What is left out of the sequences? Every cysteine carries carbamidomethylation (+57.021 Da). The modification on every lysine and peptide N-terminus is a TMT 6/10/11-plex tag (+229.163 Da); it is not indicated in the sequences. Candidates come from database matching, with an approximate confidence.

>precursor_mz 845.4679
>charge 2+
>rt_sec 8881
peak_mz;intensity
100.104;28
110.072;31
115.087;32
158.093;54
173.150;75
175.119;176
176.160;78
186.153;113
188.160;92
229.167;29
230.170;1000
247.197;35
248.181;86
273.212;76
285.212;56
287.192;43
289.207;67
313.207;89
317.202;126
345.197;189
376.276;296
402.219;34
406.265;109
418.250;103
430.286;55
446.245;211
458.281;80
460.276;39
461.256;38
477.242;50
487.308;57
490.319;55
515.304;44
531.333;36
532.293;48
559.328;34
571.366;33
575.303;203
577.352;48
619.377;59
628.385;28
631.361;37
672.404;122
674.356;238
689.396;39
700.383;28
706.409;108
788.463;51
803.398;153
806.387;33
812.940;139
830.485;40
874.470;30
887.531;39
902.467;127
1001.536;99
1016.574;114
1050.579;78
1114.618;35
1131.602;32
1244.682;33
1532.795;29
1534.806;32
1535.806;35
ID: SEIDEVVLVGGSTR
ID confidence: confident, 99%
Molecular formula: C69[13C]4H125N18[15N]O26
Calculated mass: 1688.9148 Da
Mass error: +3.8 ppm
Explained intensity: 52%
Protein match: Heat shock protein 70 (EMIHUDRAFT_442092, R1F8P6)
Taxon: Emiliania huxleyi
Stretches of unproven order: G10-T13
Fragment assignments: 175.119 (y1); 477.242 (y5); 689.396 (y7); 345.197 (y7++); 788.463 (y8); 887.531 (y9); 1016.574 (y10); 1131.602 (y11); 1244.682 (y12); 317.202 (b1); 446.245 (b2); 559.328 (b3); 674.356 (b4); 803.398 (b5); 902.467 (b6); 1001.536 (b7); 1114.618 (b8); 158.093 (y1-NH3); 289.207 (a1); 418.250 (a2); 531.333 (a3); 874.470 (a6); 230.170 (whole tag)

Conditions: Taxon: Emiliania huxleyi. Quantitative TMT proteomics of whole-cell Emiliania huxleyi proteome over a 24 hour light/dark cycle, and comparing calcifying C-cells with non-calcifying N-cells. The design samples time points across the diel cycle. Proteins were subjected to digestion with trypsin. Peptides were fragmented with HCD and the spectra were recorded on Q Exactive HF.